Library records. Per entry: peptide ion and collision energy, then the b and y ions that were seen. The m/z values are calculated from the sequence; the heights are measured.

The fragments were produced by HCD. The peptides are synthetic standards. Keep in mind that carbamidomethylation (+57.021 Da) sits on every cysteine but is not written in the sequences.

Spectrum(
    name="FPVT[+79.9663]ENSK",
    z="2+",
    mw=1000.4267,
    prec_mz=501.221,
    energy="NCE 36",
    mz=[427.686, 147.113, 245.128, 234.145, 348.188, 477.230, 854.366, 344.197],
    I=[100, 50, 34, 27, 27, 21, 9, 4],
    label=["y7(2+)", "y1", "b2", "y2", "y3", "y4", "y7", "b3"]
)

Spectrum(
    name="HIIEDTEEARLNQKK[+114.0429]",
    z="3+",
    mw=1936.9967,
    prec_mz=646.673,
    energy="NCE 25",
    mz=[844.434, 251.150, 900.976, 787.892, 261.156, 839.431, 665.857, 486.291, 723.371, 364.234, 608.304, 550.812, 389.251, 493.277, 775.384, 967.437, 631.352, 711.355, 744.436, 838.394],
    I=[100, 31, 22, 14, 12, 9, 8, 7, 5, 4, 4, 3, 2, 2, 2, 2, 1, 1, 1, 1],
    label=["y13(2+)", "b2", "y14(2+)", "y12(2+)", "y1", "b14(2+)", "y10(2+)", "y7(2+)", "y11(2+)", "b3", "b5", "y8(2+)", "y2", "b4", "b13(2+)", "b8", "y4", "b12(2+)", "y5", "b7"]
)

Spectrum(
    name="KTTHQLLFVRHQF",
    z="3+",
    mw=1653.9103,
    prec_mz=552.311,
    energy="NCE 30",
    mz=[833.442, 763.915, 166.086, 681.394, 686.373, 946.526, 713.391, 355.203, 411.745, 298.661, 662.867, 468.257, 587.305, 1059.610, 417.224, 709.399, 596.315, 431.204, 612.864, 294.145, 485.279, 594.338],
    I=[100, 74, 69, 57, 54, 49, 43, 34, 34, 29, 29, 23, 23, 23, 20, 20, 17, 14, 14, 11, 11, 11],
    label=["y6", "y12(2+)", "y1", "b11(2+)", "y5", "y7", "y11(2+)", "b6(2+)", "b7(2+)", "b5(2+)", "y10(2+)", "b4", "y4", "y8", "y6(2+)", "b6", "b5", "y3", "b10(2+)", "y2", "b8(2+)", "y9(2+)"]
)

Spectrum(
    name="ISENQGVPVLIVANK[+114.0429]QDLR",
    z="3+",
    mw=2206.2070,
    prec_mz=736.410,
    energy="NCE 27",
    mz=[740.436, 958.506, 1057.575, 887.469, 1479.864, 1170.659, 818.481, 288.203, 728.357, 1037.563, 529.291, 531.289, 201.123, 924.479, 175.119, 479.757, 773.426, 1283.743, 939.531, 444.238, 572.267, 789.970, 1047.569, 1150.647, 403.230],
    I=[100, 89, 69, 49, 47, 38, 37, 36, 25, 24, 21, 20, 17, 17, 16, 15, 14, 14, 12, 11, 11, 10, 10, 7, 5],
    label=["y12(2+)", "y7", "y8", "y6", "y12", "y9", "y14(2+)", "y2", "b7", "b10", "y8(2+)", "y4", "b2", "b9", "y1", "y7(2+)", "y5", "y10", "y16(2+)", "y6(2+)", "b5", "y13(2+)", "y18(2+)", "b11", "y3"]
)

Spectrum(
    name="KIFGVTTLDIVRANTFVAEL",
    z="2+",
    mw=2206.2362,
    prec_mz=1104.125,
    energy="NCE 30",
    mz=[938.538, 1038.578, 545.345, 889.004, 974.057, 389.255, 975.551, 242.186, 646.392, 1020.547, 1232.700, 1347.727, 860.524, 815.470, 747.440, 1119.616, 446.276, 1088.635, 1460.811, 1187.703, 1561.858, 679.366, 132.102, 332.182, 431.250],
    I=[100, 83, 66, 51, 50, 36, 32, 30, 27, 26, 26, 23, 20, 18, 17, 17, 15, 12, 12, 9, 9, 7, 5, 5, 5],
    label=["b17(2+)", "b19(2+)", "b5", "b16(2+)", "b18(2+)", "b3", "b9", "b2", "b6", "y9", "y11", "y12", "b8", "b15(2+)", "b7", "y10", "b4", "b10", "y13", "b11", "y14", "y6", "y1", "y3", "y4"]
)

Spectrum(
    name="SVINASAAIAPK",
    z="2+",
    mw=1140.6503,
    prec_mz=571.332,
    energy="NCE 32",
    mz=[187.108, 842.473, 244.166, 728.430, 657.393, 315.203, 955.557, 570.361, 499.324, 300.192, 414.235, 485.272, 428.287, 147.113, 478.282, 421.740, 714.378],
    I=[100, 94, 63, 59, 54, 53, 44, 26, 15, 14, 14, 13, 12, 8, 4, 2, 2],
    label=["b2", "y9", "y2", "y8", "y7", "y3", "y10", "y6", "y5", "b3", "b4", "b5", "y4", "y1", "y10(2+)", "y9(2+)", "b8"]
)

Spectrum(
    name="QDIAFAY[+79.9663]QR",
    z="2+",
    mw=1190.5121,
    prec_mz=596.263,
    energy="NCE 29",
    mz=[764.313, 835.350, 617.244, 244.093, 948.434, 546.207, 357.177, 1063.461, 382.660, 175.119, 303.178, 428.214, 418.179, 474.721],
    I=[100, 98, 73, 36, 33, 27, 23, 12, 10, 8, 6, 6, 4, 1],
    label=["y5", "y6", "y4", "b2", "y7", "y3", "b3", "y8", "y5(2+)", "y1", "y2", "b4", "y6(2+)", "y7(2+)"]
)

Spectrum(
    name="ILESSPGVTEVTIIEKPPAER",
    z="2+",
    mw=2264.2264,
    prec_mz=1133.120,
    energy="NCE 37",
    mz=[569.304, 697.399, 227.175, 1153.658, 939.526, 1482.816, 826.442, 1735.959, 175.119, 1252.726, 1052.610, 472.251, 1381.769, 356.218, 684.356, 868.483, 1638.906, 443.250, 1581.885, 1910.023, 375.199, 530.282, 1439.799, 1822.991, 783.425],
    I=[100, 33, 32, 32, 29, 23, 21, 20, 16, 15, 13, 11, 11, 10, 9, 7, 6, 4, 3, 3, 2, 2, 2, 2, 1],
    label=["y5", "y6", "b2", "y10", "y8", "y13", "y7", "y16", "y1", "y11", "y9", "y4", "y12", "b3", "b7", "y16(2+)", "y15", "b4", "y14", "y18", "y3", "b5", "b14", "y17", "b8"]
)

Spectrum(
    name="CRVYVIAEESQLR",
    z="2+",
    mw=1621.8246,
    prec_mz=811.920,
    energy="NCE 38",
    mz=[175.119, 1207.632, 945.500, 832.416, 1044.568, 791.423, 1306.700, 503.294, 991.503, 678.339, 317.139, 632.336, 862.460, 1335.636, 1120.546, 496.255, 579.271, 761.379],
    I=[100, 79, 69, 54, 51, 46, 44, 43, 35, 34, 31, 30, 26, 26, 24, 10, 9, 9],
    label=["y1", "y10", "y8", "y7", "y9", "b6", "y11", "y4", "b8", "b5", "b2", "y5", "b7", "b11", "b9", "b8(2+)", "b4", "y6"]
)

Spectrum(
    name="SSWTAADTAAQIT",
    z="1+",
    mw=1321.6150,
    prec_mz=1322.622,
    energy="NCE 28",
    mz=[962.421, 891.384, 820.347, 1090.480, 1203.564, 604.273, 719.299, 533.235, 462.198, 361.208, 361.151, 790.394, 432.245, 1148.558, 120.066, 503.282, 233.150],
    I=[100, 88, 80, 80, 78, 45, 43, 33, 22, 9, 6, 6, 5, 5, 2, 2, 1],
    label=["b10", "b9", "b8", "b11", "b12", "b6", "b7", "b5", "b4", "y3", "b3", "y8", "y4", "y11", "y1", "y5", "y2"]
)

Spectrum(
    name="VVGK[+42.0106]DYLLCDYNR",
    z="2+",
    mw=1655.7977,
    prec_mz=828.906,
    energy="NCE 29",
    mz=[1231.541, 840.367, 727.283, 1458.668, 953.451, 1116.514, 199.144, 452.225, 567.252, 426.271, 541.298, 289.162, 729.838, 779.372, 175.119, 704.361, 817.445, 1401.647, 256.166, 701.327, 930.529, 477.229, 1557.737],
    I=[100, 97, 86, 67, 62, 59, 31, 27, 25, 13, 11, 9, 8, 8, 7, 7, 7, 7, 5, 4, 3, 2, 1],
    label=["y9", "y6", "y5", "y11", "y7", "y8", "b2", "y3", "y4", "b4", "b5", "y2", "y11(2+)", "y12(2+)", "y1", "b6", "b7", "y10", "b3", "y10(2+)", "b8", "y7(2+)", "y12"]
)